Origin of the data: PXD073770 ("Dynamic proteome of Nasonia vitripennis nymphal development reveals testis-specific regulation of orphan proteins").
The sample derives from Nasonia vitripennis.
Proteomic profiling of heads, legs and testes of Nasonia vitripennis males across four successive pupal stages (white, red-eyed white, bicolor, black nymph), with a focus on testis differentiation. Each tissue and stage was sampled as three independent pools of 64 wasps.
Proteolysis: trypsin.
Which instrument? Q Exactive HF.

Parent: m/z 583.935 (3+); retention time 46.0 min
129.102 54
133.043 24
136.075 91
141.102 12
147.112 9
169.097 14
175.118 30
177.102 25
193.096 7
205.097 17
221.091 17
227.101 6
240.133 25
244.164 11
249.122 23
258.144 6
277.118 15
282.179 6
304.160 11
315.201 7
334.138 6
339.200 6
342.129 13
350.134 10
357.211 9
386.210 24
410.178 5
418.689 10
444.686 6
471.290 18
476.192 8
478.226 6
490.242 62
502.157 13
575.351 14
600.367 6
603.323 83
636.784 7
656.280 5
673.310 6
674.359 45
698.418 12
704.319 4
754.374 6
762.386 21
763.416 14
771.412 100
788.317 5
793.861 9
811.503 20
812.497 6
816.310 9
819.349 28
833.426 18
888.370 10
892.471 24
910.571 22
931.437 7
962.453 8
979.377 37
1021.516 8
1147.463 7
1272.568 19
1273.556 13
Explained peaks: 175.118: y1 +R, 304.160: y2 +E, 490.242: y3 +W, 603.323: y4 +L, 674.359: y5 +A, 771.412: y6 +P, 386.210: y6^2, 931.437: y7 +C[Carbamidomethyl], 1272.568: y10 +PED, 636.784: y10^2, 793.861: y13^2 +GEK, 221.091: b2 +YG, 350.134: b3 +E, 478.226: b4 +K, 704.319: b6 +PE, 819.349: b7 +D, 410.178: b7^2, 979.377: b8 +C[Carbamidomethyl], 1147.463: b10 +PA, 193.096: a2, 141.102: internal PA-CO, 169.097: internal PA, 227.101: internal PE, 240.133: internal EK-H2O, 258.144: internal EK, 282.179: internal PAL, 342.129: internal PED, 502.157: internal PEDC[Carbamidomethyl], 133.043: immonium C(cam), 136.075: immonium Y
Best hit: YGEKPEDC[Carbamidomethyl]PALWER - firm, 99%
Modifications: carbamidomethylation on C8 | Elemental formula: C77H112N20O25S | Share of listed intensity explained: 62% | Bond coverage: 12 of 13 | Stretches of unproven order: P5-E6
Probably mixed in: FEEYSVVAPK (2+), giving 147.112: y1, 244.164: y2, 277.118: b2, 315.201: y3, 600.367: y6, 892.471: y8, 1021.516: y9